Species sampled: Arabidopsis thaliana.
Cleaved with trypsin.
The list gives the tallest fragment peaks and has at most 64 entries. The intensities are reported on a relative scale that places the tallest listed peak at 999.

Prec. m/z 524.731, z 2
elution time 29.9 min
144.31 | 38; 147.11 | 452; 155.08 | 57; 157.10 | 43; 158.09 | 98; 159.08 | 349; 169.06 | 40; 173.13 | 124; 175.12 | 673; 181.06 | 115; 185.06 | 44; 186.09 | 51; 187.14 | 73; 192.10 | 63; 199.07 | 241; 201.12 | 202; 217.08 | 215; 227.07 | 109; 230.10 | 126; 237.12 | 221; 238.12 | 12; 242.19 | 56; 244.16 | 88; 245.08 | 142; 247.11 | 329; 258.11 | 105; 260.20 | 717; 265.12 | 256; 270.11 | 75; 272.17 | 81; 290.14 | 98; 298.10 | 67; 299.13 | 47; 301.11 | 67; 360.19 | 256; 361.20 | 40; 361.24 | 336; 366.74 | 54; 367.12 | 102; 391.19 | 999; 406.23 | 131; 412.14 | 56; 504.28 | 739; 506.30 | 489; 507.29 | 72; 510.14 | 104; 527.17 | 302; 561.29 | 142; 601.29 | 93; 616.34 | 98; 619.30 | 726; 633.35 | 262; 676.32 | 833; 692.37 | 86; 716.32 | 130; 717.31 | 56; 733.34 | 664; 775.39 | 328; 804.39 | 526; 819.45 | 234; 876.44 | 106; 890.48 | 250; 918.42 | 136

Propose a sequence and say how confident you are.
EDANDITDR (99%)

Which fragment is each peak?
y1-NH3 158.09, y1 175.12, internal AN 186.09, a2 217.08, b2-H2O 227.07, b2 245.08, y2 290.14, b3-H2O 298.10, internal DAN 301.11, y3 391.19, b4-H2O 412.14, y4 504.28, b5-H2O 527.17, y5-H2O 601.29, y5 619.30, y6-NH3 716.32, y6 733.34, y7 804.39

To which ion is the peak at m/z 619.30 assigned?
The m/z 619.30 peak is y5, meaning the last 5 residues (DITDR), charge 1+.